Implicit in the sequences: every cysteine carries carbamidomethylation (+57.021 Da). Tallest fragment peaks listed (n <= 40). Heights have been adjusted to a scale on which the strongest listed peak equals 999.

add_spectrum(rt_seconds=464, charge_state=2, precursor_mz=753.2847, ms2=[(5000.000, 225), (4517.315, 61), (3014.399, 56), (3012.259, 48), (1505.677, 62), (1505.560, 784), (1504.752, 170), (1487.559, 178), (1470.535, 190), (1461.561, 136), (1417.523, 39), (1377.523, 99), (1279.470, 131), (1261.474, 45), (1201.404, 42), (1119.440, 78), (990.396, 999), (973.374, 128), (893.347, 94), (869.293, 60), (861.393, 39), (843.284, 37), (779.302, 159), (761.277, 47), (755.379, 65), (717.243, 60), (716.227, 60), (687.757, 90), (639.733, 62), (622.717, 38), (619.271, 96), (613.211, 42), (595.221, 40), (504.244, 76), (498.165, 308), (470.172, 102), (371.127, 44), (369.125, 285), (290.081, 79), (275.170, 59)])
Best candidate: EPCEPNCDNDQK
Certainty: 99%
Formula: C57H88N18O26S2 | Theoretical neutral mass: 1504.5559 Da | Precursor error: -0.7 ppm | Explained intensity: 62% | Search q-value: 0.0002 | Observed mass: 1504.555 Da | Order not shown by the fragments: E1-P2, N9-D10, Q11-K12
Fragment assignments: 275.170 (y2), 290.081 (internal CE), 369.125 (b3-H2O), 498.165 (b4-H2O), 504.244 (y4), 595.221 (b5-H2O), 619.271 (y5), 779.302 (y6), 869.293 (b7-H2O), 893.347 (y7), 973.374 (y8-NH3), 990.396 (y8), 1119.440 (y9), 1279.470 (y10), 1505.560 (prec)

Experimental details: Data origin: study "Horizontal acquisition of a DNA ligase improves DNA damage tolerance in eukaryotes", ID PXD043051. This sample is of Adineta vaga origin. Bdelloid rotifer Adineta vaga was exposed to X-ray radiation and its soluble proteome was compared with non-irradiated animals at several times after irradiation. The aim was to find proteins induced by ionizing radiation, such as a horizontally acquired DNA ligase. Recorded for this sample: material: whole animal soluble protein extract. The enzyme used for digestion was trypsin. Data were collected on timsTOF Pro.